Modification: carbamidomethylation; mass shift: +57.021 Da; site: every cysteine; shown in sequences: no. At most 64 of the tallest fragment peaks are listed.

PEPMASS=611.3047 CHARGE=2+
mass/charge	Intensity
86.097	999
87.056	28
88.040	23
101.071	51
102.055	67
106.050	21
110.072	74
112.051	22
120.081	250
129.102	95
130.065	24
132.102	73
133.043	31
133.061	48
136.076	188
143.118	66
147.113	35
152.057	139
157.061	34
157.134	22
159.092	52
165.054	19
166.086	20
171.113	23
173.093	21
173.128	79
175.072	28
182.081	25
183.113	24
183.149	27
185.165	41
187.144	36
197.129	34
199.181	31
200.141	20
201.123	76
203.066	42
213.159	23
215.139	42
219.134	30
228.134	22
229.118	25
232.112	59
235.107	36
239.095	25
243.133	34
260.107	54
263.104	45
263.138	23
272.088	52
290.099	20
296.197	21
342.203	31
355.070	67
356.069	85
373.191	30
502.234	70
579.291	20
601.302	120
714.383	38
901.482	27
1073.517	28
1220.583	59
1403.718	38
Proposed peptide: CVLEVISDSLS (90%)
Chemical formula: C51H88N12O20S
Theoretical neutral mass: 1220.5959 Da
Cleavages seen: 7 of 10
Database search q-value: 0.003
Measured neutral mass: 1220.595 Da
Cleavage: one end was not made by the enzyme
Order not shown by the fragments: C1-V2, S7-S9
Peaks accounted for: 86.097 [L/I immonium]; 88.040 [y1-H2O]; 102.055 [E immonium]; 106.050 [y1]; 133.043 [a1]; 201.123 [y2-H2O]; 219.134 [y2]; 232.112 [a2]; 260.107 [b2]; 272.088 [internal SDS-H2O]; 290.099 [internal SDS]; 342.203 [internal VLE]; 373.191 [b3]; 502.234 [b4]; 601.302 [b5]; 714.383 [b6]

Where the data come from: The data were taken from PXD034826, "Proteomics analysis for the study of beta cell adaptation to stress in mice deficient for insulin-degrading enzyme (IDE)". The sample comes from Mus musculus. Sample details: strain: NOD; material: pancreatic islets. Digestion protease: trypsin. MS instrument: timsTOF. Fragments with a clear isotope pattern were recalculated as singly charged ions.